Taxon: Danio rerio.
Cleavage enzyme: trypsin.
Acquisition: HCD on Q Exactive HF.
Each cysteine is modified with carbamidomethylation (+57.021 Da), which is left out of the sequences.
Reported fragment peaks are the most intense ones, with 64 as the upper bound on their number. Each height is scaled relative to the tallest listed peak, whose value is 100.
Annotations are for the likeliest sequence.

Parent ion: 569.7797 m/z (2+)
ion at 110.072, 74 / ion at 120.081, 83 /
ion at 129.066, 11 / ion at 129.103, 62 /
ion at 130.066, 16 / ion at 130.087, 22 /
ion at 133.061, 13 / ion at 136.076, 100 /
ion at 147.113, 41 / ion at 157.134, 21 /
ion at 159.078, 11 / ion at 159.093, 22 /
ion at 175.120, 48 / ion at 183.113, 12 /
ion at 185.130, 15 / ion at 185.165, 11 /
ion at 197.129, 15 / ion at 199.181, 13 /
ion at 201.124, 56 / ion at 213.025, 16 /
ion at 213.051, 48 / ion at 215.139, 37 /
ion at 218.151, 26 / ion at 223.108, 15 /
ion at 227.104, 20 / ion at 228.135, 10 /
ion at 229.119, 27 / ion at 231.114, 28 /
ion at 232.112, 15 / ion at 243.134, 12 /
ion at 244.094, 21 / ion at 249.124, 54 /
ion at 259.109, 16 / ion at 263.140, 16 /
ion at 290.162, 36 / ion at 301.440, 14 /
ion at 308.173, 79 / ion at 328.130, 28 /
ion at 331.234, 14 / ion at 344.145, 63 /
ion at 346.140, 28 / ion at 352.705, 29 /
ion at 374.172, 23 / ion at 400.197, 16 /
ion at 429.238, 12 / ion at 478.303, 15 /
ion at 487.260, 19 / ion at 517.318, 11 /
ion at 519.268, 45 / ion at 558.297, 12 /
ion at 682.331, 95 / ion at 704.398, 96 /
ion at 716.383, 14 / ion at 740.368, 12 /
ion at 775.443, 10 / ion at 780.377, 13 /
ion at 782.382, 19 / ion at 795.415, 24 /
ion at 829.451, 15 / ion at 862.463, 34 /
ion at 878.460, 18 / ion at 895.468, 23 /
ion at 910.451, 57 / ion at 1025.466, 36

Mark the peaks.
136.076 → imm. Y
159.093 → imm. W
175.120 → y1
201.124 → a2
229.119 → b2
344.145 → b3
519.268 → y4
682.331 → y5
795.415 → y6
910.451 → y7
1025.466 → y8

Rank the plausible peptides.
1. LDDLYGTWR (99%)